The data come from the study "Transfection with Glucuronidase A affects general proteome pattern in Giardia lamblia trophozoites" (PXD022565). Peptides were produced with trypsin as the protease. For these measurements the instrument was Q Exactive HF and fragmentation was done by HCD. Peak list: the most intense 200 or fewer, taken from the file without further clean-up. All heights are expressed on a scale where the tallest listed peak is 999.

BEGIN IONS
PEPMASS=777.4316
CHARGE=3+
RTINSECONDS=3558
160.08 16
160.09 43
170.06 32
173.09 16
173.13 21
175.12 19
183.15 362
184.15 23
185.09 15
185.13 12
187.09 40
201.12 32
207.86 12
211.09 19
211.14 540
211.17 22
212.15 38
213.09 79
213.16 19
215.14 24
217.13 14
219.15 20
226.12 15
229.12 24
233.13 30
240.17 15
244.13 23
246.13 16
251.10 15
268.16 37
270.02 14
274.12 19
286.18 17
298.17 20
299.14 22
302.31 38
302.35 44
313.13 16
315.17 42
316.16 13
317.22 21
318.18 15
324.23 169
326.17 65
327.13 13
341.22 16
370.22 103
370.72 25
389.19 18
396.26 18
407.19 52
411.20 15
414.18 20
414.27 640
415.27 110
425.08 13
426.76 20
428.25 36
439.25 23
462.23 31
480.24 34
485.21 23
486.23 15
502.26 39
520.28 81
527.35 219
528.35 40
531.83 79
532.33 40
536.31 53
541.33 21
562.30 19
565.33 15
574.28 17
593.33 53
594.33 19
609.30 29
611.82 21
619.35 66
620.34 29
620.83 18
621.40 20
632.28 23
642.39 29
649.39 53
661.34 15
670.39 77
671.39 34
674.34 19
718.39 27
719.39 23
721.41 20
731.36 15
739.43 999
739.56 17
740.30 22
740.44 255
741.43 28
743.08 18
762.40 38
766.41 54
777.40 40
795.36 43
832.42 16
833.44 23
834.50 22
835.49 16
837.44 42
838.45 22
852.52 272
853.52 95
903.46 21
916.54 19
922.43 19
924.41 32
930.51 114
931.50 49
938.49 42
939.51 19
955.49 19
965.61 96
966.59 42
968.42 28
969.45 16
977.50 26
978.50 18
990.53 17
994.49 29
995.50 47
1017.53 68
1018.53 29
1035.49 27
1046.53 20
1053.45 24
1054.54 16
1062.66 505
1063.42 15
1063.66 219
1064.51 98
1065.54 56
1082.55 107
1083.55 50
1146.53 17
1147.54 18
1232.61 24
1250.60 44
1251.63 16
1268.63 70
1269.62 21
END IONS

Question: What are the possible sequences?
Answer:
* YDKIVFATGSWPIIPDIPGIK (very strong, 99%)

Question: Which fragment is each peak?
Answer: y3 (317.22), y4 (414.27), y5 (527.35), y6 (642.39), y7 (739.43), y7++ (370.22), y8 (852.52), y8++ (426.76), y9 (965.61), y10 (1062.66), y10++ (531.83), b3 (407.19), b4 (520.28), b5 (619.35), b6 (766.41), b7 (837.44), b8 (938.49), b9 (995.50), b10 (1082.55), b11 (1268.63), y4-H2O (396.26), y8-H2O (834.50), y8-NH3 (835.49), b3-H2O (389.19), b4-H2O (502.26), b9-H2O (977.50), b10-NH3 (1065.54), b11-H2O (1250.60), b12-H2O++ (674.34), b13-NH3++ (731.36), a2 (251.10), internal AT (173.09), internal PI-CO (183.15), internal PD-CO (185.09), internal DI-CO (201.12), internal PI (211.14), internal PD (213.09), internal IV (213.16), internal DI (229.12), internal DK (244.13), internal IPG (268.16), internal SW (274.12), internal VFA (318.18), internal PII (324.23), internal IIPD (439.25), internal PDIPG (480.24), internal PIIPD (536.31), internal PDIPGI (593.33), internal PIIPDI (649.39), internal PI-CO 13C (184.15), internal PI 13C (212.15), y7++ 13C (370.72), y4 13C (415.27), y5 13C (528.35), y10++ 13C (532.33), internal PDIPGI 13C (594.33), y7 13C (740.44), y8 13C (853.52), b9-H2O 13C (978.50), y10 13C (1063.66), b10 13C (1083.55), b11 13C (1269.62)

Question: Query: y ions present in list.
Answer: y3, y4, y5, y6, y7, y8, y9 and y10.